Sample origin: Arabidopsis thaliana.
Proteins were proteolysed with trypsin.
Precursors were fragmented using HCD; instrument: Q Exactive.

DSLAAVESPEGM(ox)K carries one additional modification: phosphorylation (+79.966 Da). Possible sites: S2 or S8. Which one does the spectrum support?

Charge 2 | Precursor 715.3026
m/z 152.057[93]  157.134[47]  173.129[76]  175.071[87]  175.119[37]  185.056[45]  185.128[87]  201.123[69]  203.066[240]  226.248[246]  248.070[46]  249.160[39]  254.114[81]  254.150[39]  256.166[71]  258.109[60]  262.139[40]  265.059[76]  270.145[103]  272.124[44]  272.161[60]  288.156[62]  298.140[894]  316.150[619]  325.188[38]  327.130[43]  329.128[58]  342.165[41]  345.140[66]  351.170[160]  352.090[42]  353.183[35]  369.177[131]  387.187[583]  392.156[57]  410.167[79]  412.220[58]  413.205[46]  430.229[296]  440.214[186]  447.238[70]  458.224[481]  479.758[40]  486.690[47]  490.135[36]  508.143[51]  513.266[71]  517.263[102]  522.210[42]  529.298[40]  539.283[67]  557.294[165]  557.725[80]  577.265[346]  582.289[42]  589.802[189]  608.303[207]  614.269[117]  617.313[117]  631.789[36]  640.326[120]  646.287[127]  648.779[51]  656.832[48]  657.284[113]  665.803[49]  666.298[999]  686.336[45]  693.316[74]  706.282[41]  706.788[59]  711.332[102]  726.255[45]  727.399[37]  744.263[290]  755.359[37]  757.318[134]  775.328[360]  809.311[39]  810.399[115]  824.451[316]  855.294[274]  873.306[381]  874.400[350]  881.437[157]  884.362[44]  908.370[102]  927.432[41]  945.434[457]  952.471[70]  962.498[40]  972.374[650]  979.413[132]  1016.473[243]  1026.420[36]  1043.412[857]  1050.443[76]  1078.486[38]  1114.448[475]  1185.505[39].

A modification at S8 accounts for b3 at 316.150, y8 at 972.374 and y9 at 1043.412, whereas one at S2 does not. The modification is on S8: DSLAAVES(ph)PEGM(ox)K.

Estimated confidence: 99%
Peak assignments:
351.170	y3
577.265	y5
744.263	y6
873.306	y7
972.374	y8
486.690	y8^2+
1043.412	y9
522.210	y9^2+
1114.448	y10
557.725	y10^2+
614.269	y11^2+
203.066	b2
316.150	b3
387.187	b4
458.224	b5
557.294	b6
686.336	b7
513.266	y5-64
646.287	y6-98
726.255	y6-18
775.328	y7-98
809.311	y7-64
855.294	y7-18
874.400	y8-98
908.370	y8-64
945.434	y9-98
979.413	y9-64
1016.473	y10-98
1050.443	y10-64
648.779	y12-18^2+
185.056	b2-18
298.140	b3-18
369.177	b4-18
440.214	b5-18
539.283	b6-18
755.359	b8-98
1185.505	b12-98
175.071	a2
288.156	a3
430.229	a5
529.298	a6
706.788	precursor-17^2+
157.134	internal-LA-28
173.129	internal-SL-28
185.128	internal-LA
201.123	internal-SL
254.150	internal-SLA-18
256.166	internal-LAA
265.059	internal-S(ph)P
272.161	internal-SLA